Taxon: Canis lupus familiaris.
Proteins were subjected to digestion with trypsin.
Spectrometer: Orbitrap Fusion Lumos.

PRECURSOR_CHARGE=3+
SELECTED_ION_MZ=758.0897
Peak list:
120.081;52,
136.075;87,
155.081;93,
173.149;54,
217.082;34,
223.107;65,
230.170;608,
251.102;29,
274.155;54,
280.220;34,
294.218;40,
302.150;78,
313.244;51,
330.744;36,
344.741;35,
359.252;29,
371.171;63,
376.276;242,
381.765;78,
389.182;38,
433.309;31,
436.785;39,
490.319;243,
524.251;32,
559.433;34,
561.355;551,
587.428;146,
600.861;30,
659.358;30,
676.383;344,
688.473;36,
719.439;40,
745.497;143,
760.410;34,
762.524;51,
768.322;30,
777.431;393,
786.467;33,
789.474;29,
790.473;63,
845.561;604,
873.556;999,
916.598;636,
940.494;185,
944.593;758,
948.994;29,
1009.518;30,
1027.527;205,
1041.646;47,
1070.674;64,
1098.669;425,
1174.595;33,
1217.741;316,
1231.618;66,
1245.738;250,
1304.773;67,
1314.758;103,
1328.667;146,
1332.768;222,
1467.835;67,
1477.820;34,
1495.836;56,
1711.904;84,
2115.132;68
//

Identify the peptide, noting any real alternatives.
(+229.16)-K(+229.16)TGQAPGFSYTDANK(+229.16)
Match confidence: 99%

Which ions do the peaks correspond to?
120.081	Imm-F
136.075	Imm-Y
155.081	internal PG
217.082	internal TD
223.107	internal SY-CO
230.170	intact tag
251.102	internal SY
294.218	b(1)++
302.150	internal PGF
344.741	b(2)++
359.252	y(1)-NH3+
376.276	y(1)+
389.182	internal PGFS
490.319	y(2)+
559.433	a(1)+
561.355	y(3)+
587.428	b(1)+
659.358	y(4)-NH3+
676.383	y(4)+
688.473	b(2)+
745.497	b(3)+
760.410	y(5)-NH3+
777.431	y(5)+
845.561	a(4)+
873.556	b(4)+
916.598	a(5)+
940.494	y(6)+
944.593	b(5)+
948.994	b(14)++
1009.518	y(7)-H2O+
1027.527	y(7)+
1041.646	b(6)+
1070.674	a(7)+
1098.669	b(7)+
1174.595	y(8)+
1217.741	a(8)+
1231.618	y(9)+
1245.738	b(8)+
1304.773	a(9)+
1314.758	b(9)-H2O+
1328.667	y(10)+
1332.768	b(9)+
1467.835	a(10)+
1477.820	b(10)-H2O+
1495.836	b(10)+
1711.904	b(12)+

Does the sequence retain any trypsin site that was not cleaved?
1 (after K1).

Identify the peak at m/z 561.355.
m/z 561.355 represents y(3)+, namely the last 3 residues (ANK), charge 1+.

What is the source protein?
Cytochrome c (CYCS, P00011), residues 40 to 54 (not unique: other genes encoding it, 1).

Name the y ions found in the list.
y1, y2, y3, y4, y5, y6, y7, y8, y9 and y10.